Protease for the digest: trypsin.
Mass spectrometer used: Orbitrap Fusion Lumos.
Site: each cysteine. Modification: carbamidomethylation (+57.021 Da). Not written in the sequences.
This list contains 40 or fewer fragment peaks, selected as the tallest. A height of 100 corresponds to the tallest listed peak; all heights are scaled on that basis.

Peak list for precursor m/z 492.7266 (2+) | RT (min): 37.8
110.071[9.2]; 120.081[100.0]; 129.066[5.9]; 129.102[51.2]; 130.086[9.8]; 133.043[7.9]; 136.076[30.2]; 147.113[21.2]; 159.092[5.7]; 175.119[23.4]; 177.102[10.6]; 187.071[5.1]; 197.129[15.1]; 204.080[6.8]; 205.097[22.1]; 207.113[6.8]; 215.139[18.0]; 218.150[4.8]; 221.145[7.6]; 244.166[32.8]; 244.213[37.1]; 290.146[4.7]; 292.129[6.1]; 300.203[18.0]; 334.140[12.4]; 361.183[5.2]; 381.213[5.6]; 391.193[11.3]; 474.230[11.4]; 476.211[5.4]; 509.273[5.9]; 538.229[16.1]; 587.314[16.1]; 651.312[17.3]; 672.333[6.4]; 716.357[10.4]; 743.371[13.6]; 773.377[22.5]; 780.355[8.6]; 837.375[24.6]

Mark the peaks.
175.119 y1 | 290.146 y2 | 391.193 y3 | 538.229 y4 | 651.312 y5 | 780.355 y6 | 837.375 y7 | 205.097 b2 | 334.140 b3 | 474.230 y4-CH4SO | 587.314 y5-CH4SO | 716.357 y6-CH4SO | 773.377 y7-CH4SO | 177.102 a2 | 120.081 F immonium

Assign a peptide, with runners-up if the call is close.
#1 FGELM[Oxidation]TDR: 99%

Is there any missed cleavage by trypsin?
Missed sites: 0.